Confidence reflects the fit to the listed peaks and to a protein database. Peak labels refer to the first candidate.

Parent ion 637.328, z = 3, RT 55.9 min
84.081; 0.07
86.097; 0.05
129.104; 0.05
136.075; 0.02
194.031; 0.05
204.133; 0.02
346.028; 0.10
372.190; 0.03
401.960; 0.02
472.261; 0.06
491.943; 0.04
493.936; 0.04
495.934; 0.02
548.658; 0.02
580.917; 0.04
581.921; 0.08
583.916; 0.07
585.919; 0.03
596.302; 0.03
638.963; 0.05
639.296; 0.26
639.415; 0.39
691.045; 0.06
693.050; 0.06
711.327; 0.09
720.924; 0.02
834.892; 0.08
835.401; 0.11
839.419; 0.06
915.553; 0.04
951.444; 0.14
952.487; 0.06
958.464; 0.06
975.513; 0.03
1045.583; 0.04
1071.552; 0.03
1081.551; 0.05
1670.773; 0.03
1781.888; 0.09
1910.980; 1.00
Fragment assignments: 204.13 y2, 596.30 y6, 711.33 y7, 839.42 y8, 1081.55 y10, 834.89 y15++, 1781.89 y16, 958.46 b8, 1071.55 b9, 129.10 y1-H2O, 84.08 K-NH3 immonium, 86.10 L/I immonium, 136.08 Y immonium
Top hit: KIDAQC(cam)LEIKDAYASGK
Chance of being right: 0.99
Other possibilities: -
Molecular formula: C82H136N22O28S
Bonds covered: 8 of 16
Organism: Pseudomonas fluorescens
Precursor neutral mass: 1908.962 Da
Stretches of unproven order: D3-L7, A12-S15, G16-K17

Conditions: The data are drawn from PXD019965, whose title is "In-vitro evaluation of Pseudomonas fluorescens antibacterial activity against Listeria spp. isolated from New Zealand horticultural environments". Biological source: Pseudomonas fluorescens. Pseudomonas fluorescens isolates from an apple packhouse that inhibit Listeria on solid media were profiled by whole-cell lysate proteomics to compare secretion system proteins, especially the type VI secretion system, among strains. Four strains were analysed. Cultures grown 24 h in BHI broth, pelleted; whole-cell lysates urea-denatured, cysteines alkylated with iodoacetamide, trypsin digested; nanoLC-MS/MS on TripleTOF 6600 with information-dependent acquisition, ProteinPilot search against UniProt P. fluorescens. Recorded for this sample: material: cells; medium: BHI broth; time: 24 h growth; extract: whole-cell lysate, tryptic digest. Digestion enzyme: trypsin. The spectra were recorded on TripleTOF 6600.